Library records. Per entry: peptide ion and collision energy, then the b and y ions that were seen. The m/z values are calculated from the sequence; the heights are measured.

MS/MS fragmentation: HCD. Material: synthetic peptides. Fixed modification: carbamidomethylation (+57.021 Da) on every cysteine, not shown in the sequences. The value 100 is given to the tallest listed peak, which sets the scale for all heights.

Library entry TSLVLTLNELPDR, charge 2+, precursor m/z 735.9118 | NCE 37
175.1190 56 y1
189.0870 22 b2
290.1459 2 y2
302.1711 44 b3
387.1987 49 y3
401.2395 14 b4
500.2827 38 y4
514.3235 2 b5
615.3712 1 b6
629.3253 13 y5
743.3682 41 y6
856.4523 41 y7
957.5000 87 y8
971.5408 7 b9
1070.5841 100 y9
1169.6525 34 y10
1282.7366 7 y11
1369.7686 1 y12

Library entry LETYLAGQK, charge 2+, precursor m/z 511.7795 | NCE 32
147.1128 4 y1
243.1339 43 b2
275.1714 4 y2
332.1928 23 y3
344.1816 7 b3
403.2299 31 y4
516.3140 32 y5
679.3774 27 y6
780.4250 100 y7
909.4677 28 y8

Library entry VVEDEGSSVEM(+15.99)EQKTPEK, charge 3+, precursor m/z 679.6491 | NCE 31
147.1128 10 y1
199.1441 51 b2
276.1554 3 y2
328.1867 4 b3
373.2082 56 y3
430.2296 2 y7^2+
443.2137 3 b4
474.2558 21 y4
503.7473 2 y8^2+
568.2686 4 y9^2+
602.3508 7 y5
617.8029 6 y10^2+
661.3188 18 y11^2+
704.8348 12 y12^2+
730.4094 6 y6
733.3456 36 y13^2+
797.8669 23 y14^2+
855.3804 40 y15^2+
859.4520 7 y7
919.9017 100 y16^2+
969.4359 18 y17^2+
1006.4874 8 y8
1135.5299 17 y9
1234.5984 7 y10
1321.6304 7 y11
1408.6625 2 y12
1465.6840 3 y13

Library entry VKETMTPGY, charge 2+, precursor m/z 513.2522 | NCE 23
182.0812 12 y1
228.1707 7 b2
239.1026 3 y2
336.1554 100 y3
357.2133 3 b3
394.2046 2 b7^2+
422.7153 2 b8^2+
437.2031 35 y4
458.2609 5 b4
568.2435 2 y5
589.3014 24 b5
669.2913 2 y6
690.3491 58 b6
787.4019 2 b7
798.3339 5 y7
844.4233 15 b8
926.4288 5 y8

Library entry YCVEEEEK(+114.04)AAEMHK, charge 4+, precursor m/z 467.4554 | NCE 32
147.1128 44 y1
208.1097 10 y3^2+
284.1717 48 y2
308.1496 6 y5^2+
324.1013 100 b2
343.6682 13 y6^2+
415.2122 37 y3
423.1697 39 b3
464.7371 21 y7^2+
529.2584 11 y8^2+
544.2548 41 y4
552.2123 24 b4
593.7797 9 y9^2+
615.2919 67 y5
658.3010 10 y10^2+
681.2549 7 b5
686.3290 87 y6
722.8223 9 y11^2+
928.4669 10 y7